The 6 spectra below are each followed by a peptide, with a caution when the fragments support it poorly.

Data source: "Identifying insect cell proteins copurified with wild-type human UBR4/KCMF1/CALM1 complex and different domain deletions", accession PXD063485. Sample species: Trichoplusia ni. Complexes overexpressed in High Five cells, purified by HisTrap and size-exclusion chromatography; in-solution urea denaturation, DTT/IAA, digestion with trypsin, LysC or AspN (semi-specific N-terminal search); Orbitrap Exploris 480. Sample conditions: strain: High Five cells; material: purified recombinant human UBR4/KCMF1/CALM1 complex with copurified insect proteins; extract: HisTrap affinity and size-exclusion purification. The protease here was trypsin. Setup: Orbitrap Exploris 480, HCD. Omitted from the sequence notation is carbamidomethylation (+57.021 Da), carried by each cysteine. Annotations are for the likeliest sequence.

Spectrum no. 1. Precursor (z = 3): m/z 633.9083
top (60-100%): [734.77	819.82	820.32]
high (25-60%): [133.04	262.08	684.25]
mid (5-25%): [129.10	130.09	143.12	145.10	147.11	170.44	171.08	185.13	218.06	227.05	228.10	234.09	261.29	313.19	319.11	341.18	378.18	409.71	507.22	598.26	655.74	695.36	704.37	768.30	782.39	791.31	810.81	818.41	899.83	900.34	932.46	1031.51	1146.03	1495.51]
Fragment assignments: none
Match: not identified

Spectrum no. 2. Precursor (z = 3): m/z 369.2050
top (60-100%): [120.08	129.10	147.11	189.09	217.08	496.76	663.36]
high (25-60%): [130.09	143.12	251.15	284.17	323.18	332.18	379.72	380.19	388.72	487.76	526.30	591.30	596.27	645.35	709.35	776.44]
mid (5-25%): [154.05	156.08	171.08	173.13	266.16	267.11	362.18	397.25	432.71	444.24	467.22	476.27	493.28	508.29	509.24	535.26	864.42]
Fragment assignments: 129.10 y1-18, 130.09 y1-17, 147.11 y1, 173.13 a2, 189.09 internal SE-28, 217.08 internal SE, 251.15 internal LH, 266.16 y2-18, 267.11 internal HE, 284.17 y2, 323.18 y5-18^2, 332.18 y5^2, 362.18 internal ELH-18, 379.72 y6-18^2, 380.19 internal ELH, 388.72 y6^2, 397.25 y3, 444.24 y7-18^2, 467.22 internal SELH, 487.76 y8-18^2, 493.28 internal LHEL, 496.76 y8^2, 508.29 y4-18, 509.24 internal ELHE, 526.30 y4, 645.35 y5-18, 663.36 y5, 709.35 b6, 776.44 y6
Match: ISELHELHK - 0.99
Chemical formula: C49H80N14O15
Matched intensity: 79%
Protein's organism: Trichoplusia ni

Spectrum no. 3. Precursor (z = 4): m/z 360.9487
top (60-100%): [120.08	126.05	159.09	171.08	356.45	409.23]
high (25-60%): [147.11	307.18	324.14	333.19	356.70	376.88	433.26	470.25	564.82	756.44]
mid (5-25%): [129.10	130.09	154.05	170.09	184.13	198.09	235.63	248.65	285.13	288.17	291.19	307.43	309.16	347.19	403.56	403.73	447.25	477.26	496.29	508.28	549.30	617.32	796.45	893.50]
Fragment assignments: 120.08 imm. F, 129.10 y1-18, 130.09 y1-17, 147.11 y1, 159.09 imm. W, 198.09 b2-18, 235.63 y3^2, 285.13 internal FH, 307.18 y9^4, 307.43 y9^4 13C, 309.16 y4^2, 324.14 internal HW, 333.19 y2, 347.19 b6-18^2, 356.45 parent-18^4, 356.70 parent-17^4, 376.88 y8^3, 403.73 b7-18^2, 409.23 y9^3, 470.25 y3, 477.26 b8-18^2, 496.29 internal PLRE, 508.28 y7^2, 564.82 y8^2, 617.32 y4, 756.44 internal PLREIF
Match: QSPLREIFHWK - 0.95
Chemical formula: C68H101N19O16
Matched intensity: 69%
Protein's organism: Trichoplusia ni

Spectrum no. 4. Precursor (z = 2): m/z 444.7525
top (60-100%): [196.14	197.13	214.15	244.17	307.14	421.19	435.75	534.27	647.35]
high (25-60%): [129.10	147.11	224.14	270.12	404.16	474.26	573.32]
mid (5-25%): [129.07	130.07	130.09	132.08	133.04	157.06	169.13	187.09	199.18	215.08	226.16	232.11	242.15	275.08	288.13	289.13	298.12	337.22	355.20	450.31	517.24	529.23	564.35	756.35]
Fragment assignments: 129.10 y1-18, 130.09 y1-17, 133.04 imm. C(cam), 147.11 y1, 214.15 a2, 224.14 b2-18, 242.15 b2, 275.08 internal NC, 289.13 y2-18, 307.14 y2, 337.22 b3-18, 404.16 y3-17, 421.19 y3, 435.75 parent-18^2, 450.31 b4-18, 517.24 y4-17, 534.27 y4, 564.35 b5-18, 647.35 y5
Match: QILLNCK - 0.95
Chemical formula: C38H69N11O11S
Matched intensity: 55%
Protein's organism: Trichoplusia ni

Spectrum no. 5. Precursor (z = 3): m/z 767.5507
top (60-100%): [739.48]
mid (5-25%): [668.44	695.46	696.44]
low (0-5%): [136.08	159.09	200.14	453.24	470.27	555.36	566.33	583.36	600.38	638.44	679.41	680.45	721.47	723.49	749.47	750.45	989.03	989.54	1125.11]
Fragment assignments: none
Match: unidentified

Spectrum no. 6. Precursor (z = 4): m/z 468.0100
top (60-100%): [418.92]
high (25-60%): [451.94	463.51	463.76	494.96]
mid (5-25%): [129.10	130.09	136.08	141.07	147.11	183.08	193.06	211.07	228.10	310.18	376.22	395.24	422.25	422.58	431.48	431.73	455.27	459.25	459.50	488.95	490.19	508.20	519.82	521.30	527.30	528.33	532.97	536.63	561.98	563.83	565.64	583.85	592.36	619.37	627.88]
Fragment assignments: none
Match: no reliable match